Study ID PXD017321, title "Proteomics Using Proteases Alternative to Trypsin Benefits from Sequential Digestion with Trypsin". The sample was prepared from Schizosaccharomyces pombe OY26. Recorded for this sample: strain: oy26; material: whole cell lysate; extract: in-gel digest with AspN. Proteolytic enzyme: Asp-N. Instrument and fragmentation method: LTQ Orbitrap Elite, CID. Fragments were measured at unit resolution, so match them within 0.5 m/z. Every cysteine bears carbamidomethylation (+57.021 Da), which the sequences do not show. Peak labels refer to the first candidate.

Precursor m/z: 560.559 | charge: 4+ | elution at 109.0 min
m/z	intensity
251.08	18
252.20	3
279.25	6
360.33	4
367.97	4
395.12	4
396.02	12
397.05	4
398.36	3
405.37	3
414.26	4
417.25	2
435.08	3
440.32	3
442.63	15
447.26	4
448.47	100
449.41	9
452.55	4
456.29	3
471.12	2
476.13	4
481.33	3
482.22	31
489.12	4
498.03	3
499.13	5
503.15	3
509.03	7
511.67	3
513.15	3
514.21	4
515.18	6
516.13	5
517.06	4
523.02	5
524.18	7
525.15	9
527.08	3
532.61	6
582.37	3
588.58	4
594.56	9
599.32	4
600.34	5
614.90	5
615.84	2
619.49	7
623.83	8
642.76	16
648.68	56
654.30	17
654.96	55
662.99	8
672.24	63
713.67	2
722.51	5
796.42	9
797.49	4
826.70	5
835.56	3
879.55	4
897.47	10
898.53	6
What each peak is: 251.08 a2, 279.25 b2, 396.02 y7^2+, 398.36 y3, 414.26 a3, 448.47 y12^3+, 482.22 y13^3+, 582.37 y5, 623.83 y11^2+, 672.24 y12^2+, 722.51 y13^2+, 796.42 b6, 797.49 b6 isotope, 835.56 y15^2+, 879.55 b7-H2O, 897.47 b7, 898.53 b7 isotope
Likeliest peptide: DYYKLLTPQTILAHAIHLE, 0.99
Modified residues: none | Formula: C105H163N25O29 | Calculated monoisotopic mass: 2238.2049 Da | Explained intensity: 46% | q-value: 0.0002 | Protein match: Probable guanine deaminase (SPCC1672.03c, O14057) | Position in protein: 265-283 | Organism: Schizosaccharomyces pombe | Measured neutral mass: 2238.207 Da | Order taken from the database: D1-Y2, Y3-K4, Q9-L12, A13-H14, A15-I16, H17-E19